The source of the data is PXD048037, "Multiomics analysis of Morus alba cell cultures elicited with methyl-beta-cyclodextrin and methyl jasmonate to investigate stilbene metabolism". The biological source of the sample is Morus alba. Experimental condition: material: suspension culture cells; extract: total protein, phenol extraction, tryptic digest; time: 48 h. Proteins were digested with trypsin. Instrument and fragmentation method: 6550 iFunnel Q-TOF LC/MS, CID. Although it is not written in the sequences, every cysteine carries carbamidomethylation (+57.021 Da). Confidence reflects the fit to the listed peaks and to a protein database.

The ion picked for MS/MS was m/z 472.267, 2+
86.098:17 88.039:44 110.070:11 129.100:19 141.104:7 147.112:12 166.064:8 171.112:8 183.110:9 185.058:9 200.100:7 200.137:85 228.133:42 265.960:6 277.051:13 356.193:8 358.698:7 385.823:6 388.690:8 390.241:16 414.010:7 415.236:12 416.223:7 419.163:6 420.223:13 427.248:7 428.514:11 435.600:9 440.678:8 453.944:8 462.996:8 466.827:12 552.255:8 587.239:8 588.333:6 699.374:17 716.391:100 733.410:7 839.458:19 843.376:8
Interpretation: NIQAQLEK [probable, 90%]
PTMs: none; Calculated mass: 942.5134 Da; Intensity explained: 50%; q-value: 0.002; Source protein: 60S ribosomal protein L3 (L484_004471, W9S5Y9); Position in protein: 166-173; Stretches of unproven order: A4-E7
Fragment ions:
* 716.391 = y6
* 200.137 = a2
* 228.133 = b2
* 129.100 = y1-18
* 86.098 = immonium L/I
* 415.236 = y7^2
* 147.112 = y1
* 356.193 = b3
* 200.100 = int(QA)
* 358.698 = y6^2
* 588.333 = y5